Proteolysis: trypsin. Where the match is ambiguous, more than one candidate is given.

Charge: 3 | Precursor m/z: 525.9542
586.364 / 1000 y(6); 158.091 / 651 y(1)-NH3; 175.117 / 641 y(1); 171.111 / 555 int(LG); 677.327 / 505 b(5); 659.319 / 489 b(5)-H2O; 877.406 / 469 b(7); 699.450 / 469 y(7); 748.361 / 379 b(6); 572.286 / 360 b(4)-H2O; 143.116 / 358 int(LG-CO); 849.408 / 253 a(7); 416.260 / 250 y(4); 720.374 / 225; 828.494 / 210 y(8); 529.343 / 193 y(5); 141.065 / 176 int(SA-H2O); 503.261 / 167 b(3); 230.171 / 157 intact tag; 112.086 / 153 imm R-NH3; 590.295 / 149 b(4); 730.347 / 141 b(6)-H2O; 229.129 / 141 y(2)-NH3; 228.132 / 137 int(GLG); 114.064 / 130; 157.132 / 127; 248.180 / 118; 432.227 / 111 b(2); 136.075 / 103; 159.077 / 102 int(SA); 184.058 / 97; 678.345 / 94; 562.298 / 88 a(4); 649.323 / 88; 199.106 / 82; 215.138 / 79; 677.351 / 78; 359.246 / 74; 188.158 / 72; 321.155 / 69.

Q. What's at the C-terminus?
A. It is arginine (R).

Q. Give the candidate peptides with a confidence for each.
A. (+229.16)-DSASSAELGLGLAR [99%]

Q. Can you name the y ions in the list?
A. y1, y4, y5, y6, y7 and y8.